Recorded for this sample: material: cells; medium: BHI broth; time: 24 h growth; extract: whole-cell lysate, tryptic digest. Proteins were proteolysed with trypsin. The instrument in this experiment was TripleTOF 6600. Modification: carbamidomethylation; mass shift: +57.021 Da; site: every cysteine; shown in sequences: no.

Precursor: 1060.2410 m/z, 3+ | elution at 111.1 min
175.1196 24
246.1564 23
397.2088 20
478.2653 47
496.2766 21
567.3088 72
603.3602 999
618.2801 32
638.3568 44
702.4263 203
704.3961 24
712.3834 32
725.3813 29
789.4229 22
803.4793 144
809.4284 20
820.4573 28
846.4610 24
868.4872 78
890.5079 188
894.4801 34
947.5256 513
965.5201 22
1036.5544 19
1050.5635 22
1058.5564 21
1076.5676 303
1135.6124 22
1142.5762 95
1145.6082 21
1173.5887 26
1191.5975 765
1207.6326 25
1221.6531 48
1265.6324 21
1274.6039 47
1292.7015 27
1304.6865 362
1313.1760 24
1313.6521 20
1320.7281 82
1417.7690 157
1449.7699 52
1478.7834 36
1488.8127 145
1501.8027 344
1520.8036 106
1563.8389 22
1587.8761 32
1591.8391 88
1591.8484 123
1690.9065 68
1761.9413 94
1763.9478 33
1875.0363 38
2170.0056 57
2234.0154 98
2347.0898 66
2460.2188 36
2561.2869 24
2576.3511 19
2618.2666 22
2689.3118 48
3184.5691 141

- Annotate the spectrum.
  175.1196 [y1], 246.1564 [y2], 603.3602 [y5], 702.4263 [y6], 712.3834 [b7], 725.3813 [b13 2+], 803.4793 [y7], 868.4872 [b8], 890.5079 [y8], 947.5256 [y9], 1058.5564 [y10-H2O], 1076.5676 [y10], 1173.5887 [y11-H2O], 1191.5975 [y11], 1221.6531 [b11], 1304.6865 [y12], 1320.7281 [b12], 1417.7690 [y13], 1449.7699 [b13], 1488.8127 [y14], 1520.8036 [b14], 1563.8389 [a15], 1587.8761 [y15], 1591.8484 [b15], 1690.9065 [b16], 1761.9413 [b17], 1875.0363 [b18], 2460.2188 [b24-NH3], 2576.3511 [b25]

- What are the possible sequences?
    IAEELGVRPQQVEAAVALLDEGSTVPFIAR [99%]